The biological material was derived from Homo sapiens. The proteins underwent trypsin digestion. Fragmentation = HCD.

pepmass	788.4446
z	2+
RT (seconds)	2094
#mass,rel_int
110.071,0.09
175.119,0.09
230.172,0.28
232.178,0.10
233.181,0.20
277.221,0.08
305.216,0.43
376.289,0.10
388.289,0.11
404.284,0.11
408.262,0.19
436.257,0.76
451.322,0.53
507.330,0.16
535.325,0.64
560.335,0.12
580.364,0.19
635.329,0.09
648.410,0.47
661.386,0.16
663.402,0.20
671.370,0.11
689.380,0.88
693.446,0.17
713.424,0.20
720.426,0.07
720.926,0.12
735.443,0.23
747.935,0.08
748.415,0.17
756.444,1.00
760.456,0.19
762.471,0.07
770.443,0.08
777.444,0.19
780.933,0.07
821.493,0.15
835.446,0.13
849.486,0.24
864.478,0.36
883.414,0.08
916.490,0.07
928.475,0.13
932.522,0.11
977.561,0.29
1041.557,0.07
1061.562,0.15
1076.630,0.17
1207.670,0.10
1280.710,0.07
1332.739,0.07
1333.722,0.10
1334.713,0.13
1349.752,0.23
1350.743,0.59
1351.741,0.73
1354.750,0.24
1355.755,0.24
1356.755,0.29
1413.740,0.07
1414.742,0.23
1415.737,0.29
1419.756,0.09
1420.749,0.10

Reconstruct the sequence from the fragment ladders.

The precursor at m/z 788.4446, charge 2+, has a neutral mass of 1574.875 Da.

y series from the C-terminal end, starting value H2O + H+ (19.018):
y1 451.322: +432.304 = K(+304.21)
y2 580.364: +129.042 = E
y? 928.475: +348.111 = a gap, left open
y? 1041.557: +113.082 = L/I
MH+ exceeds the last y ion by 534.32, corresponding to tentatively M + V, after taking off the terminal +304.21, order unknown

b series read N-terminus first; origin at a proton (1.007):
b1 436.257: +435.250 = M with the terminal +304.21
b2 535.325: +99.068 = V
b3 648.410: +113.085 = L/I
b4 735.443: +87.033 = S
b5 849.486: +114.043 = N
Gap from the last b ion to MH+ - H2O: 708.39 = a gap, left open

Given the precursor mass, the b ion at 849.486 and the y ion at 580.364 break bonds that are 147.04 apart: M(+15.99)

The assignment is [TMTpro]-MVLSNM[Oxidation]EK[TMTpro], and calculation gives its mass as 1574.866 Da. These steps cannot tell L from I.

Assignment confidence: 0.99
Assignments: p-CH4SO^2 = 756.444, b1 = 436.257, b2 = 535.325, y1 = 451.322, b3 = 648.410, whole tag = 305.216, y5-CH4SO = 864.478, y6-CH4SO = 977.561, b5 = 849.486, b4 = 735.443, y3-CH4SO = 663.402, y4-CH4SO = 777.444, a1 = 408.262, y2 = 580.364, y7-CH4SO = 1076.630, a2 = 507.330, a5 = 821.493, b7-CH4SO = 1061.562, y5 = 928.475, b6-CH4SO = 932.522, y6 = 1041.557